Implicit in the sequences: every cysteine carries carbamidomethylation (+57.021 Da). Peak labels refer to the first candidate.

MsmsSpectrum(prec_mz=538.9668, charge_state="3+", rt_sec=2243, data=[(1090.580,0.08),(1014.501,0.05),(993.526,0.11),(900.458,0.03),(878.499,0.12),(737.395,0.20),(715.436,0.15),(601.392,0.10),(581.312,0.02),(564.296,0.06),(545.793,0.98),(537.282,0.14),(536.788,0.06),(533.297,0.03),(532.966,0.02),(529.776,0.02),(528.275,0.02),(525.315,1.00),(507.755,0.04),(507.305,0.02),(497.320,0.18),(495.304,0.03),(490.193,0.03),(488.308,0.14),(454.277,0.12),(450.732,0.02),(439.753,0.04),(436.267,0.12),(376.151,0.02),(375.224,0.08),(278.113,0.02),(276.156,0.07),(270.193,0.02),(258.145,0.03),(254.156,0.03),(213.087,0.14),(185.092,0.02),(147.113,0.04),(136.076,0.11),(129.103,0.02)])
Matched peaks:
y1 +K 147.11
y2 +E 276.16
y3 +V 375.22
y4 +L 488.31
y5 +L 601.39
y6 +N 715.44
y7 +Y 878.50
y7++ 439.75
y8 +D 993.53
y9 +P 1090.58
y9++ 545.79
y10++ +A 581.31
b2 +RL 270.19
b4 +PS 454.28
b5 +A 525.32
b7 +PD 737.40
b8 +Y 900.46
b8++ 450.73
b9 +N 1014.50
b9++ 507.76
b10++ +L 564.30
y1-H2O 129.10
y2-H2O 258.15
y9-H2O++ 536.79
y9-NH3++ 537.28
b4-H2O 436.27
b5-H2O 507.31
b5-H2O++ 254.16
a5 497.32
parent-H2O+++ 532.97
parent-NH3+++ 533.30
PS internal 185.09
PD internal 213.09
YN internal 278.11
PDY internal 376.15
PDYN internal 490.19
immonium Y 136.08
Rank 1: RLPSAPDYNLLVEK
Estimated confidence: almost certain
Elemental formula: C73H119N19O22; Precursor error: +0.5 ppm; Explained intensity: 99%; Order taken from the database: R1-L2, P3-S4

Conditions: Experimental condition: run type: standard. Method used for fragmentation: HCD. The sample consists of synthetic peptides.